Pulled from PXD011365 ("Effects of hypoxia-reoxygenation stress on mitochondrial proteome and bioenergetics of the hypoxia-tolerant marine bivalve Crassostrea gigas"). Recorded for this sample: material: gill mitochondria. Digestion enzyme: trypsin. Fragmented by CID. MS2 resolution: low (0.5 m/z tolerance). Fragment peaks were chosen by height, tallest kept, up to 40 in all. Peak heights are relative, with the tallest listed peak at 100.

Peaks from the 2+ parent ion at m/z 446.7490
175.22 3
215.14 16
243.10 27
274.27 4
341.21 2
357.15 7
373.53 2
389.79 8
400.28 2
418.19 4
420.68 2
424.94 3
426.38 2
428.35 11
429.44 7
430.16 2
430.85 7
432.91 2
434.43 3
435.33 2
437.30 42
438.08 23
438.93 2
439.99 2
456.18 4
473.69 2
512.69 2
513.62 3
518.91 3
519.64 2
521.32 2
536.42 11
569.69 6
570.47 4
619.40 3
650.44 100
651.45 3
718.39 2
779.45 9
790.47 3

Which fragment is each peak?
y1 +R = 175.22 | y2 +V = 274.27 | y3 +Y = 437.30 | y4 +V = 536.42 | y5 +N = 650.44 | y6 +E = 779.45 | b2 +IE = 243.10 | b3 +N = 357.15 | b4 +V = 456.18 | b5 +Y = 619.40 | b6 +V = 718.39 | a2 = 215.14 | a4 = 428.35 | y5 M+1 = 651.45

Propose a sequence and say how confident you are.
IENVYVR (near certain)

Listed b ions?
b2, b3, b4, b5 and b6.

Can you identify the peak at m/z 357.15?
The signal at m/z 357.15 is annotated b3: the first 3 residues (IEN), charge 1+.